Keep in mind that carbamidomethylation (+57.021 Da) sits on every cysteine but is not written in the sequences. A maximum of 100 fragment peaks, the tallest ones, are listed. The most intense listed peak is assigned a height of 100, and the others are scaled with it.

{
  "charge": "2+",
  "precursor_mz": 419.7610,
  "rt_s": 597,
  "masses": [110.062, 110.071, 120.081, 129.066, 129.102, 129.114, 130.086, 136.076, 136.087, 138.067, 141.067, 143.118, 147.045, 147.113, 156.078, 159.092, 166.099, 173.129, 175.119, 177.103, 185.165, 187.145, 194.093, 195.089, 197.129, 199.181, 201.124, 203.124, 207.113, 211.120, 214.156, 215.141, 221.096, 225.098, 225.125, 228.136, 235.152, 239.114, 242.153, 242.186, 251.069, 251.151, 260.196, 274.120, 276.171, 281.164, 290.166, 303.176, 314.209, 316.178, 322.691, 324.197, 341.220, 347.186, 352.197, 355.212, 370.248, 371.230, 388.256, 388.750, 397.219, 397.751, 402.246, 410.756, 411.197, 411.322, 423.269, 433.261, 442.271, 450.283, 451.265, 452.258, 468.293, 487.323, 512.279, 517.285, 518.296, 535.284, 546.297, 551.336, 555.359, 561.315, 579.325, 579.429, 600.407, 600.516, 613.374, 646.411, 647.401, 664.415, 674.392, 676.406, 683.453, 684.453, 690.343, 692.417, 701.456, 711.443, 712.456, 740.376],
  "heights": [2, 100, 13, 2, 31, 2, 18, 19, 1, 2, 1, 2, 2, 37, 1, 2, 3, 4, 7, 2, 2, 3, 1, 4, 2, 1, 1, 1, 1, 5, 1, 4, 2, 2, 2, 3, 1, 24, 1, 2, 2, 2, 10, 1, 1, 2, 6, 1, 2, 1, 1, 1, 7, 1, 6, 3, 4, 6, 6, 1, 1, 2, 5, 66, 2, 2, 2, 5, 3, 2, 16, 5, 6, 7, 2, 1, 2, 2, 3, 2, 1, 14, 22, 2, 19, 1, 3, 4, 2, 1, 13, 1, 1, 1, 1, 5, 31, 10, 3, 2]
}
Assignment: HTLVQIK, 99%
Modifications: none
Precursor error: +0.2 ppm
Intensity explained: 71%
Backbone bonds with an ion: 6 of 6
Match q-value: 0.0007
Order not shown by the fragments: none
Identified fragments:
- 110.071: imm. H
- 129.102: y1-H2O
- 130.086: y1-NH3
- 147.113: y1
- 187.145: int(TL-CO)
- 197.129: int(TL-H2O)
- 211.120: a2
- 215.141: int(TL)
- 228.136: int(VQ)
- 239.114: b2
- 242.186: y2-H2O
- 260.196: y2
- 281.164: b5-H2O²⁺
- 290.166: b5²⁺
- 314.209: int(TLV)
- 341.220: int(LVQ)
- 352.197: b3
- 371.230: y3-NH3
- 388.256: y3
- 410.756: prec-H2O²⁺
- 423.269: a4
- 451.265: b4
- 487.323: y4
- 561.315: b5-H2O
- 579.325: b5
- 600.407: y5
- 674.392: b6-H2O
- 701.456: y6

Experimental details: Derived from Scophthalmus maximus. Recorded for this sample: material: liver lipid droplets; time: 48 hours post-injection; treatment: PBS injection (control). Digestion: trypsin. Acquisition: HCD on Q Exactive HF.